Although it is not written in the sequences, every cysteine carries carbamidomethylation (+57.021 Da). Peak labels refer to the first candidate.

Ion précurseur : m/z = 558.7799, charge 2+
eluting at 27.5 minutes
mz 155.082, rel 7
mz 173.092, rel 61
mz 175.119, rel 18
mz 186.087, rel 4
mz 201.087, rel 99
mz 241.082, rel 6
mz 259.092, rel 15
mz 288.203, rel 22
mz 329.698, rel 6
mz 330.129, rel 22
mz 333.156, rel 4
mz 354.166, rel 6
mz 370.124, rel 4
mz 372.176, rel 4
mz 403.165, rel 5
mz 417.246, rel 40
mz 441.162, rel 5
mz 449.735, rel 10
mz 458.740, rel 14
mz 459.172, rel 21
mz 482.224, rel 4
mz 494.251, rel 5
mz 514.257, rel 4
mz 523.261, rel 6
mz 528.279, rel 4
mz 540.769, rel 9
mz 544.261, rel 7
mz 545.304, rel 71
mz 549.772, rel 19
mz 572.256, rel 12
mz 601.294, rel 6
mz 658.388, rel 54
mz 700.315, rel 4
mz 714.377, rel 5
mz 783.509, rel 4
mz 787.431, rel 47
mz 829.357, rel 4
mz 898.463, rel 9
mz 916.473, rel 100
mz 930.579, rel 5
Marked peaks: 916.473 y7; 201.087 b2; 545.304 y4; 173.092 a2; 658.388 y5; 787.431 y6; 417.246 y3; 288.203 y2; 330.129 b3; 459.172 b4; 549.772 precursor-H2O²⁺; 175.119 y1; 259.092 int(EE); 458.740 y7²⁺; 572.256 b5; 449.735 y7-H2O²⁺; 898.463 y7-H2O; 544.261 a5; 241.082 int(EE-H2O); 329.698 y5²⁺; 354.166 int(EEL-H2O); 523.261 y8²⁺; 441.162 b4-H2O; 700.315 b6; 372.176 int(EEL); 514.257 y8-H2O²⁺; 528.279 y4-NH3; 829.357 b7
Best match: AEEELQELR
Estimated probability: 0.99
PTMs: none; Molecular formula: C46H77N13O19; Calculated mass: 1115.5459 Da; Mass error: -0.6 ppm; Matched intensity: 92%; Bonds covered: 8 of 8

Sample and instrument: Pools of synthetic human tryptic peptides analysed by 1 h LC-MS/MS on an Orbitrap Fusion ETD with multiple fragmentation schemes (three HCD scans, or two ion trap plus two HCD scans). Recorded for this sample: run type: standard. Fragmentation method: HCD. Origin: chemical peptide synthesis.